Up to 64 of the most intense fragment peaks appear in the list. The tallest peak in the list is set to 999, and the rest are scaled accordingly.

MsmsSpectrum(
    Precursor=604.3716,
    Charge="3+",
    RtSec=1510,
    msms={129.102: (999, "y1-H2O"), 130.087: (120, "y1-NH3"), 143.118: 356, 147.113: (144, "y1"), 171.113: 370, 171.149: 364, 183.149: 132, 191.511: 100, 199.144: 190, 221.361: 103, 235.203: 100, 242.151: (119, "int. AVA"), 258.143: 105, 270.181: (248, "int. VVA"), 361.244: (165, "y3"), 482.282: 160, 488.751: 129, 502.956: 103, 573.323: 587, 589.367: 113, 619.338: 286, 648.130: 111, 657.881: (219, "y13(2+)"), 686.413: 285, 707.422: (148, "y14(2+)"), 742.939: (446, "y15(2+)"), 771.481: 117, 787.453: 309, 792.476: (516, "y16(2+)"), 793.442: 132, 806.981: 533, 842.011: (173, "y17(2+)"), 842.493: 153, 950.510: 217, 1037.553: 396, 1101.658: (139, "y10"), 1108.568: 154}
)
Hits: {"KVVAVAAAGDKVVLETIK": "90%"}
Mods: none
Precursor mass error: +0.1 ppm
Source protein: Phosphate butyryltransferase (CPZ25_017115, A0A4P9CBH7)
Taxon: Eubacterium maltosivorans
Residues whose order the peaks leave open: G9-E15, T16-I17

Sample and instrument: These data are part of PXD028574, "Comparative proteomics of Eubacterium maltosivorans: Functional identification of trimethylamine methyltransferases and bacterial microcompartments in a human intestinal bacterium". The analysed material came from Eubacterium maltosivorans. Eubacterium maltosivorans, a human gut bacterium, was grown on different quaternary amines (carnitine, choline, betaine) and a further condition to identify proteins such as trimethylamine methyltransferases and bacterial microcompartment proteins involved in their degradation. Each condition was done in two biological replicates and analysed by shotgun proteomics. The sample: material: cells; medium: basal medium with 2.5 g/L peptone and 2.5 g/L yeast extract; time: late exponential phase. Enzyme used for proteolysis: trypsin. Fragmentation: HCD; instrument: Orbitrap Exploris 480.